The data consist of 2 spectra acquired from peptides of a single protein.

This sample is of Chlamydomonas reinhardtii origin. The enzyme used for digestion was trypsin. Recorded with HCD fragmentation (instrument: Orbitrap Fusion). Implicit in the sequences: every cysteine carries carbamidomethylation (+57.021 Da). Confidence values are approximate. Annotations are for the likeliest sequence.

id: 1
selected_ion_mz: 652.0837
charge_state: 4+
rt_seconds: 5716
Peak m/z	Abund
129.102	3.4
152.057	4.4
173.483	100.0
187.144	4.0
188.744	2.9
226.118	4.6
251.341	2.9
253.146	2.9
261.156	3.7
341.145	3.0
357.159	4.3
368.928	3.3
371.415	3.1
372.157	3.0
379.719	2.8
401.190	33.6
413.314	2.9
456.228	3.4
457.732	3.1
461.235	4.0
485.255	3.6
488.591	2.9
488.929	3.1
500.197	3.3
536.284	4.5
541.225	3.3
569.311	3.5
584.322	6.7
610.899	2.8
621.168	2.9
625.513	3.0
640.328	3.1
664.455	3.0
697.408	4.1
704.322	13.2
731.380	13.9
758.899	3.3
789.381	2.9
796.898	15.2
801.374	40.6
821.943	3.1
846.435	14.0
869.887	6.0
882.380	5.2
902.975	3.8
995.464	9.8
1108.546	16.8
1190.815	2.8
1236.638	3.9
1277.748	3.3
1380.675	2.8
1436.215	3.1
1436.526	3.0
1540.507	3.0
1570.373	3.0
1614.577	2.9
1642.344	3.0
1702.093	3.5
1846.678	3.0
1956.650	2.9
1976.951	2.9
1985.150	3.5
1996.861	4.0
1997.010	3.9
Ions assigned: 261.156 [y3+], 461.235 [y5+], 704.322 [y8+], 801.374 [y9+], 401.190 [y9++], 457.732 [y10++], 536.284 [b5+], 882.380 [b8+], 995.464 [b9+], 1108.546 [b10+], 1236.638 [b11+], 731.380 [b13++], 796.898 [b14++], 846.435 [b15++], 902.975 [b16++], 129.102 [y1-H2O+], 226.118 [internal-PQ], 341.145 [internal-PGAD], 357.159 [internal-PQM], 456.228 [internal-PQMV], 485.255 [internal-KPQM], 541.225 [internal-PGADAE], 569.311 [internal-PQMVI]
Proposed sequence: HGVELEGCLLKPQMVIPGADAEGGK
Estimated confidence: 99%

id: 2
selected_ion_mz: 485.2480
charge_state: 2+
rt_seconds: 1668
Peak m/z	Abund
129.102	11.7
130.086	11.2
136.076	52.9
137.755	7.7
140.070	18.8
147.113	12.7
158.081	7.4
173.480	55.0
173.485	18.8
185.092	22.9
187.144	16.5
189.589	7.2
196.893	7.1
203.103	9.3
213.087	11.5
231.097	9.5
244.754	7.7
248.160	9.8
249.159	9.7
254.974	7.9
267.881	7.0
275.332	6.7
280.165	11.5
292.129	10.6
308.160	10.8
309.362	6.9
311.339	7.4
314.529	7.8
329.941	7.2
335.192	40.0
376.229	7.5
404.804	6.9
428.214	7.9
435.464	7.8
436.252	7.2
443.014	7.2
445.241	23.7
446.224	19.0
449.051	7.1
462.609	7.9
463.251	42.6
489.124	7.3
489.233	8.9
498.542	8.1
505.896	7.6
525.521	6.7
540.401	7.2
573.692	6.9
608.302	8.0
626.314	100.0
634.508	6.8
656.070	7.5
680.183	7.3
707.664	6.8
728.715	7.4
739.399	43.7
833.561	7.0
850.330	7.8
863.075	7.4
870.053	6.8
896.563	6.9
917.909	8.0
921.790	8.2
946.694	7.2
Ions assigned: 147.113 [y1+], 248.160 [y2+], 335.192 [y3+], 463.251 [y4+], 626.314 [y5+], 739.399 [y6+], 231.097 [b2+], 129.102 [y1-H2O+], 130.086 [y1-NH3+], 445.241 [y4-H2O+], 446.224 [y4-NH3+], 608.302 [y5-H2O+], 213.087 [b2-H2O+], 489.233 [b4-H2O+], 203.103 [a2+], 292.129 [internal-YQ], 136.076 [Imm-Y]
Proposed sequence: ETLYQSTK
Estimated confidence: 99%

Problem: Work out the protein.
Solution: fructose-bisphosphate aldolase (CHLRE_02g093450v5, A8I9H5).

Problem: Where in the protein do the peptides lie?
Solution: ETLYQSTK (70-77), HGVELEGCLLKPQMVIPGADAEGGK (209-233).

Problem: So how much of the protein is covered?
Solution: covered=33; length=370 residues; coverage=9%